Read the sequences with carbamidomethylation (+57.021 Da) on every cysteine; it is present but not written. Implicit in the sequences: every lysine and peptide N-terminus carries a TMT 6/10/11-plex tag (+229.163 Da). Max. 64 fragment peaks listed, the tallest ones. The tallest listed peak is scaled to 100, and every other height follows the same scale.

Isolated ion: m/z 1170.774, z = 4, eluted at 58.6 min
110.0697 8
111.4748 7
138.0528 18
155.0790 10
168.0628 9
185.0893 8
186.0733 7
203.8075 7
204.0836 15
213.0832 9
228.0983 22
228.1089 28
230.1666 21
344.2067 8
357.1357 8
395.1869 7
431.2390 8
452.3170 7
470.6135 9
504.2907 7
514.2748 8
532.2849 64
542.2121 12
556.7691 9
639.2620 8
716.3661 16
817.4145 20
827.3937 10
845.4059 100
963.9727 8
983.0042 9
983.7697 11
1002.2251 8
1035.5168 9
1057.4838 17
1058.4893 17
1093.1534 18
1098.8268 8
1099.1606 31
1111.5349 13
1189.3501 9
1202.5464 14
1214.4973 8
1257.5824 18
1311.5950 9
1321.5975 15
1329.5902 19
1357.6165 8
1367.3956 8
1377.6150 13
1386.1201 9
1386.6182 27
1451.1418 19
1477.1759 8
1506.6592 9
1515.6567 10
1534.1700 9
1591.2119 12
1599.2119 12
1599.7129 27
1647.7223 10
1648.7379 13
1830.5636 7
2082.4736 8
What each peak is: y10+ 1111.5349; y15++ 963.9727; y22++ 1321.5975; y23++ +E 1386.1201; y27++ 1599.2119; y28++ +P 1647.7223; y28+++ 1098.8268; b1+ +N 344.2067; b2+ +S 431.2390; b3+ +T 532.2849; b5+ +PS 716.3661; b6+ +E 845.4059; b8+ +PD 1057.4838; b11+ +SGQ 1329.5902; b12+ +G 1386.6182; y23-NH3++ 1377.6150; y25-NH3++ 1506.6592; b3-H2O+ 514.2748; b6-H2O+ 827.3937; b11-H2O+ 1311.5950; a3+ 504.2907; a6+ 817.4145; internal GP 155.0790; internal PS 185.0893; internal PD 213.0832; internal PDSG 357.1357; internal PPAE 395.1869; internal PDSGQG 542.2121; Imm-H 110.0697; cleaved tag 230.1666; b8+ isotope 1058.4893; y27++ isotope 1599.7129
Possible sequences: {"NSTPSEPDSGQGPPAEEEEGEEEAAKEEAEAQGVRDHESL": 0.90}
Modifications: only the fixed ones
Elemental formula: C186[13C]8H301N51[15N]2O81
Theoretical neutral mass: 4679.1272 Da
Matched intensity: 58%
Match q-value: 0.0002
From protein: Hepatoma-derived growth factor (Hdgf, P51859)
Location: 198-237
Species: Mus musculus
Order not shown by the fragments: P4-S5, P7-D8, S9-Q11, P14-E17, E19-A25, K26-E30, A31-L40

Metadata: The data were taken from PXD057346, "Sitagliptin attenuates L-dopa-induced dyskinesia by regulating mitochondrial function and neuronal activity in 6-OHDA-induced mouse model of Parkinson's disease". The sample is from Mus musculus. Experimental condition: run type: fraction series; material: striatum; mixed conditions: vehicle + L-dopa and sitagliptin + L-dopa; fraction: fraction 07. The digestion used trypsin. Data were collected with HCD fragmentation on Orbitrap Exploris 240.